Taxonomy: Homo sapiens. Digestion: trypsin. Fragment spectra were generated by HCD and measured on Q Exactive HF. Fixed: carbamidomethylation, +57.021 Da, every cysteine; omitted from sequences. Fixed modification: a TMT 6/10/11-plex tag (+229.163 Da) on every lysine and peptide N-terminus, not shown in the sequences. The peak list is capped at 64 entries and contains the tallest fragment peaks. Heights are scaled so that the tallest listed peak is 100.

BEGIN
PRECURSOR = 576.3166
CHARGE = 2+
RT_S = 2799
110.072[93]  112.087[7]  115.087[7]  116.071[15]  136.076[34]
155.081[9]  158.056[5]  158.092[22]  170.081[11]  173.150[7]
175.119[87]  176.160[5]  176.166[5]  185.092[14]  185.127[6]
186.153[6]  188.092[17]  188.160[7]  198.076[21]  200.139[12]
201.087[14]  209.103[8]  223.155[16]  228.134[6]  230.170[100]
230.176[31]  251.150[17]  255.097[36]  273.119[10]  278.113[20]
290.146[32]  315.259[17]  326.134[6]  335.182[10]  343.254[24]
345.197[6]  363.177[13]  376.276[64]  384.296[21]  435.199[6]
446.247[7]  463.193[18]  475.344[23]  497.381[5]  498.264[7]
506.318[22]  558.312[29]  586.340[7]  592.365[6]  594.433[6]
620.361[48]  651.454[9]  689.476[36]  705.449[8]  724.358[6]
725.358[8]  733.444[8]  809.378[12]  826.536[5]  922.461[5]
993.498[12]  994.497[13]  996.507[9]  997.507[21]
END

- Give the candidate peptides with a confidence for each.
  IYNIEDR
Reliability: 99%

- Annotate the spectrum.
  - y1, 175.119
- y2, 290.146
- y6, 809.378
- b1, 343.254
- b2, 506.318
- b3, 620.361
- b4, 733.444
- y1-17, 158.092
- y2-17, 273.119
- a1, 315.259
- a3, 592.365
- a4, 705.449
- R-17 immonium, 112.087
- Y immonium, 136.076
- tag ion, 230.170

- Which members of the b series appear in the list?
  b1, b2, b3 and b4.